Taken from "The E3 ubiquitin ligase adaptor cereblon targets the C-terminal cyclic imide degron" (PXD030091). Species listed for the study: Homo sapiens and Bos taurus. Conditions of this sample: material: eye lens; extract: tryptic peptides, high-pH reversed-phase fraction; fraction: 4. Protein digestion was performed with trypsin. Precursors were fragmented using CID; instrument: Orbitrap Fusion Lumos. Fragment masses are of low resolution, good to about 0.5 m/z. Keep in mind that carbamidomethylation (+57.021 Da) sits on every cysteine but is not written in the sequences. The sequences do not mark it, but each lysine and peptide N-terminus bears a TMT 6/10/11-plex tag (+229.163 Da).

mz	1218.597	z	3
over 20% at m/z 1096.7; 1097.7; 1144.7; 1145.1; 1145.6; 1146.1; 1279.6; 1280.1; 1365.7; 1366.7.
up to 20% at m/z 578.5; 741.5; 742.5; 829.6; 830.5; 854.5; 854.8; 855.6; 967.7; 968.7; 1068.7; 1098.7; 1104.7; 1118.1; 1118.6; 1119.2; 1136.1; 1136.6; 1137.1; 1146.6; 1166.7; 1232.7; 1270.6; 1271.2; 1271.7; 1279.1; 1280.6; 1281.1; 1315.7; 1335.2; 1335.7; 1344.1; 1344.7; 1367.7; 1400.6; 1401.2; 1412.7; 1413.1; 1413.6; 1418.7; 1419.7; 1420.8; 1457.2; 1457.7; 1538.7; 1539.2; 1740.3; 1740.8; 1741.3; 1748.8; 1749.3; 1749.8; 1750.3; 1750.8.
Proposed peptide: GYQYLLEPGDFRHWN[Deamidated]EWGAFQPQMQAVR
Assignment confidence: 0.60
Other contenders: GYQYLLEPGDFRHWNEWGAFQPQMQAVR via the M+1 peak [0.05]
The 1 Da shift has two readings: isotope or deamidation.
Annotated peaks (top candidate): 829.6 [y7]; 1104.7 [y9 +FQ]; 1418.7 [y12 +WGA]; 1145.1 [y18++]; 1279.6 [y21++ +PGD]; 1344.1 [y22++ +E]; 578.5 [b3 +GYQ]; 741.5 [b4 +Y]; 854.5 [b5 +L]; 967.7 [b6 +L]; 1096.7 [b7 +E]; 1365.7 [b10 +PGD]; 1118.6 [b16++]; 742.5 [b4 iso1]; 830.5 [y7 iso1]; 968.7 [b6 iso1]; 1097.7 [b7 iso1]; 1366.7 [b10 iso1]; 1419.7 [y12 iso1]